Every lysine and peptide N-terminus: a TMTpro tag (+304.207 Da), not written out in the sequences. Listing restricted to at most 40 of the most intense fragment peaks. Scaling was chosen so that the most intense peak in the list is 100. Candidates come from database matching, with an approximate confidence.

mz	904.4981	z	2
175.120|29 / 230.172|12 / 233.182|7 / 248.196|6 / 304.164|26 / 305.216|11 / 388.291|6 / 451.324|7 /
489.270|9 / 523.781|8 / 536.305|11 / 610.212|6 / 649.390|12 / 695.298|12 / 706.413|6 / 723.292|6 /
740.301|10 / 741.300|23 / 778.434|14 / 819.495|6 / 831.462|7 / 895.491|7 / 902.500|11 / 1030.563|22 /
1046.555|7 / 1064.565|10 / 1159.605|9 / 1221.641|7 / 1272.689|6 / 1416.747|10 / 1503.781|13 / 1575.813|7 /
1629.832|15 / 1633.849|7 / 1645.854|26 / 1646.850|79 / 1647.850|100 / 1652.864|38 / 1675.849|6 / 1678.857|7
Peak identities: 175.120 -> y1 +R, 304.164 -> y2 +E, 831.462 -> y7, 902.500 -> y8 +A, 1030.563 -> y9 +Q, 1159.605 -> y10 +E, 1272.689 -> y11 +I, 1416.747 -> y13 +GS, 536.305 -> b3 +SGS, 649.390 -> b4 +I, 778.434 -> b5 +E, 1064.565 -> b8 +QAS, 1046.555 -> b8-H2O, 895.491 -> precursor-H2O^2, 305.216 -> tag ion
Best match: SGSIEQASLVVEER - 0.99
Modified residues: only the fixed ones; Elemental formula: C70[13C]7H131N19[15N]2O28; Calculated mass: 1806.9648 Da; Intensity explained: 31%; Organism: Mus musculus; Observed mass: 1806.982 Da

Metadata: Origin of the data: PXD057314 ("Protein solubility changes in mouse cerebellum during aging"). In terms of species, the sample is from Mus musculus. Experimental condition: run type: fraction series; material: cerebellum; fraction: 42. Enzymatic digestion was performed using trypsin. Spectra were recorded on Orbitrap Exploris 480 using HCD fragmentation.